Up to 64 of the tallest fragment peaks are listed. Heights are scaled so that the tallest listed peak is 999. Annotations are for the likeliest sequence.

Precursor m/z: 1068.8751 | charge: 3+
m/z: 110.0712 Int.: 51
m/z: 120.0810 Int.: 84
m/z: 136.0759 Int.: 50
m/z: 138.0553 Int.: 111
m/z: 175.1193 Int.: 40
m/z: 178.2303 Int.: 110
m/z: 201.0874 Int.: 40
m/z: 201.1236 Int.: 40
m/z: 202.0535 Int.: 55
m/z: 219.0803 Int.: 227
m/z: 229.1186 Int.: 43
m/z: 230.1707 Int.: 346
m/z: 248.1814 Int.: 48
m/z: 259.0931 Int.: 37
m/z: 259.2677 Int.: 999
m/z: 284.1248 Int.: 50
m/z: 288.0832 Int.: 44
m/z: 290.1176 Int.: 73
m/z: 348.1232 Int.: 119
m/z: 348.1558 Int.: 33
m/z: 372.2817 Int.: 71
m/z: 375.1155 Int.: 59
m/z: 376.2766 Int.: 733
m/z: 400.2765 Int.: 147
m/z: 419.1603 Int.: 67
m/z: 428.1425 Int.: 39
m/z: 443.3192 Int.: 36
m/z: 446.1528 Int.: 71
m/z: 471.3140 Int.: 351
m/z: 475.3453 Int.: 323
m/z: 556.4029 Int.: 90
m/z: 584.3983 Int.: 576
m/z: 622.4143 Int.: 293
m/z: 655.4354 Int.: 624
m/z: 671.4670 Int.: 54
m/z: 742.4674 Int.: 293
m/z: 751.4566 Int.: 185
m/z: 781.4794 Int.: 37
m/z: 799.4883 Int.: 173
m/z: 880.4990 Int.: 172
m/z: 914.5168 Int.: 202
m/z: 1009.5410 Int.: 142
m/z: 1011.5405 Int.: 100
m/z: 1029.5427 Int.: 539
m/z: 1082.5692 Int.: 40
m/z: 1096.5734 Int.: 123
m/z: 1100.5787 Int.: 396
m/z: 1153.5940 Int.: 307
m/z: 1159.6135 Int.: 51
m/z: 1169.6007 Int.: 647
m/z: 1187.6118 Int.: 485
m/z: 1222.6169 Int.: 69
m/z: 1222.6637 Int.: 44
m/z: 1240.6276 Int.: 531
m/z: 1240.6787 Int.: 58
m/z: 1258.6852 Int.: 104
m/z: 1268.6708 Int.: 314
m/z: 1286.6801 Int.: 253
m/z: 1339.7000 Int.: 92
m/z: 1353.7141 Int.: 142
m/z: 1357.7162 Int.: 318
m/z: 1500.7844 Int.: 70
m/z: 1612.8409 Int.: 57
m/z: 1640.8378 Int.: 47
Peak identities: y1+ +K[+229.1629] at 376.2766; y2+ +V at 475.3453; y3+ +F at 622.4143; y4+ +E at 751.4566; y5+ +E at 880.4990; y6+ +E at 1009.5410; y7+ +S at 1096.5734; y8+ +G at 1153.5940; y9+ +S at 1240.6276; y10+ +I at 1353.7141; y11+ +F at 1500.7844; b2+ +[+229.1629]-GI at 400.2765; b3+ +A at 471.3140; b4+ +I at 584.3983; b5+ +A at 655.4354; b6+ +S at 742.4674; b7+ +G at 799.4883; b8+ +N[+0.9840] at 914.5168; b9+ +D at 1029.5427; b10+ +A at 1100.5787; b11+ +S at 1187.6118; b12+ +V at 1286.6801; b13+ +A at 1357.7162; y9-H2O+ at 1222.6169; b7-H2O+ at 781.4794; b9-H2O+ at 1011.5405; b10-H2O+ at 1082.5692; b11-H2O+ at 1169.6007; b12-H2O+ at 1268.6708; b13-H2O+ at 1339.7000; b16-CH4SO+ at 1640.8378; a2+ at 372.2817; a3+ at 443.3192; a4+ at 556.4029; a11+ at 1159.6135; a12+ at 1258.6852; AE internal at 201.0874; IS internal at 201.1236; AM[+15.9949] internal at 219.0803; EE internal at 259.0931; GN[+0.9840]D internal at 288.0832; AM[+15.9949]A internal at 290.1176; M[+15.9949]AE internal at 348.1232; AEF internal at 348.1558; SGN[+0.9840]D internal at 375.1155; AM[+15.9949]AE internal at 419.1603; Imm-F at 120.0810; tag ion at 230.1707
Top candidate: [+229.1629]-GIAIASGN[+0.9840]DASVAM[+15.9949]AEFISGSEEEFVK[+229.1629]
Posterior probability: 99%
Competing matches: n/a
Monoisotopic mass: 3203.5950 Da; Error: +2.7 ppm; Matched intensity: 84%; Cleavages seen: 23 of 26; Neutral mass: 3203.603 Da; Residues whose order the peaks leave open: G1-I2, M14-E16

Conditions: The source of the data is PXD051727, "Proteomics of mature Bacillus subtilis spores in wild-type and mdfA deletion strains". Sample: Bacillus subtilis PY79. Conditions of this sample: strain: PY79; material: mature spores; extract: high pH reversed-phase peptide fraction; fraction: 2. Protease used: trypsin. Run on Orbitrap Fusion.